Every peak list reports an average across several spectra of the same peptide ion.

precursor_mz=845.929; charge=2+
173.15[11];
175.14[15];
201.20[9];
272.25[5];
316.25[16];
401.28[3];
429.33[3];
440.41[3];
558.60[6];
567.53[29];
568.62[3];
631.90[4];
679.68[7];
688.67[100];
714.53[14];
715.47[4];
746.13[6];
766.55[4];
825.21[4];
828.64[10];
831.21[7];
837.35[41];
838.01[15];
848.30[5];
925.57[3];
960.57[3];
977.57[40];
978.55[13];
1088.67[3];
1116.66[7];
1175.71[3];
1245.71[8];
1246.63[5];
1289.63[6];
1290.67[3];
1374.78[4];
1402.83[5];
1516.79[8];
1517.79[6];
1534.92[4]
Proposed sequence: SLDIERPNYSNLNR
Probability: 0.99
Modified residues: none
Calculated monoisotopic mass: 1689.8434 Da
From protein: Tubulin alpha-3 chain (TUBA3, P22275)
Protein's organism: Zea mays
Residues the ladder does not order: S1-L2, P7-N8
Fragment annotation:
173.15[11] a2;
175.14[15] y1;
201.20[9] b2;
272.25[5] y2-NH3;
316.25[16] b3;
401.28[3] a4;
429.33[3] b4;
440.41[3] ?;
558.60[6] ?;
567.53[29] y9²⁺;
568.62[3] ?;
631.90[4] y10²⁺;
679.68[7] ?;
688.67[100] y11²⁺;
714.53[14] b6;
715.47[4] b6+i;
746.13[6] y12²⁺;
766.55[4] y6;
825.21[4] ?;
828.64[10] ?;
831.21[7] ?;
837.35[41] precursor-H2O²⁺;
838.01[15] ?;
848.30[5] ?;
925.57[3] b8;
960.57[3] y8-NH3;
977.57[40] y8;
978.55[13] y8+i;
1088.67[3] b9;
1116.66[7] y9-NH3;
1175.71[3] b10;
1245.71[8] y10-NH3;
1246.63[5] y10-NH3+i;
1289.63[6] b11;
1290.67[3] b11+i;
1374.78[4] a12;
1402.83[5] b12;
1516.79[8] b13;
1517.79[6] b13+i;
1534.92[4] ?

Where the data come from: Derived from Zea mays. MS2 fragmentation method: HCD. Fragment masses are of low resolution, good to about 0.5 m/z.